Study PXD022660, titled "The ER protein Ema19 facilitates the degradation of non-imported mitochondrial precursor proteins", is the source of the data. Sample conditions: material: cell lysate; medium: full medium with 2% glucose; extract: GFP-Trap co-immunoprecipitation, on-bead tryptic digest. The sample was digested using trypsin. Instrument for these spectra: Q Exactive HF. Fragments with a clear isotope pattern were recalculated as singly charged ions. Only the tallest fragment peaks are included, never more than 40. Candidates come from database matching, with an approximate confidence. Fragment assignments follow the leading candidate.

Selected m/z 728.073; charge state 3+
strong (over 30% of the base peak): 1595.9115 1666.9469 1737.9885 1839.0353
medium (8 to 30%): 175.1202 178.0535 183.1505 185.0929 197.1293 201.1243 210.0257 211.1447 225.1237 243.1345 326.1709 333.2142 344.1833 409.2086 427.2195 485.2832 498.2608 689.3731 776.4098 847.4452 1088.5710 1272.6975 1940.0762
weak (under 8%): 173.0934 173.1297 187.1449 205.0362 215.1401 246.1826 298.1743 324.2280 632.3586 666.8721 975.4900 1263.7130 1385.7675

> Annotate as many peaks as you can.
173.0934 int TA, 183.1505 int PL-CO, 211.1447 int PL, 215.1401 a2, 225.1237 b2-H2O, 243.1345 b2, 246.1826 y2, 324.2280 int PLL, 326.1709 b3-H2O, 333.2142 y3, 344.1833 b3, 427.2195 b4-H2O, 498.2608 b5-H2O, 975.4900 y8, 1088.5710 y9, 1272.6975 y11, 1385.7675 y12, 1595.9115 y14, 1666.9469 y15, 1737.9885 y16, 1839.0353 y17, 1940.0762 y18

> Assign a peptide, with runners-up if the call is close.
[Acetyl]-SLTTAAPLLALLRENQDSVK (near certain)

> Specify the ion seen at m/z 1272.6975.
m/z 1272.6975: y11, the last 11 residues (ALLRENQDSVK), charge 1+.

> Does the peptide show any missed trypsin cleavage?
1, after R13.